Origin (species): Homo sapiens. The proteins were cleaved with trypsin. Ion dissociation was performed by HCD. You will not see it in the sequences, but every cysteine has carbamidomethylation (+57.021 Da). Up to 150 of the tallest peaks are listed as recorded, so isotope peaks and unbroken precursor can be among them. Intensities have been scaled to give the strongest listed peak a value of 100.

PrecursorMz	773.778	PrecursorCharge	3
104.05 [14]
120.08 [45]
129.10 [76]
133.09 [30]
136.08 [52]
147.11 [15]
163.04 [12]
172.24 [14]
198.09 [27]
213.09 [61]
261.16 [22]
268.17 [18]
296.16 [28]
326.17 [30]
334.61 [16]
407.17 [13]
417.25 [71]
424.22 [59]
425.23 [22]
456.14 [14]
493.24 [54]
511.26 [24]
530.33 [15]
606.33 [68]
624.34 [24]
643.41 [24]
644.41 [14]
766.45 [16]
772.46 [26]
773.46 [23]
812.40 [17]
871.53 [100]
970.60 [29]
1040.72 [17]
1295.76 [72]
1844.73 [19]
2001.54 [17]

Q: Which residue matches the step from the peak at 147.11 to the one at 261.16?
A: The residue mass of asparagine (N) is 114.04, which matches the gap of 114.05.

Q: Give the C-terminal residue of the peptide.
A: Lysine, i.e. K.

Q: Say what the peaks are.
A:
  147.11 y1 +K
  261.16 y2 +N
  417.25 y4 +GV
  530.33 y5 +L
  643.41 y6 +I
  871.53 y8 +VE
  970.60 y9 +V
  1295.76 y12 +PDL
  296.16 b3 +(pyro)-QAL
  424.22 b4 +Q
  511.26 b5 +S
  624.34 b6 +L
  812.40 b8 +MG
  129.10 y1-H2O
  493.24 b5-H2O
  606.33 b6-H2O
  268.17 a3
  213.09 int PD
  326.17 int LPD
  104.05 imm. M
  644.41 y6 isotope

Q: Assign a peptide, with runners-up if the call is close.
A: (pyro)-QALQSLMGVLPDLVVEILGVNK
Reliability: 0.99

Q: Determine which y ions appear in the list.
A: y1, y2, y4, y5, y6, y8, y9 and y12.

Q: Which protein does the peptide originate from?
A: Sorting nexin-19 (SNX19, Q92543), residues 909 to 930.

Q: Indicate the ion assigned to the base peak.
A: The signal at m/z 871.53 corresponds to y8, namely the last 8 residues (VEILGVNK), charge 1+.

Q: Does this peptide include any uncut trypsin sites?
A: No site was missed.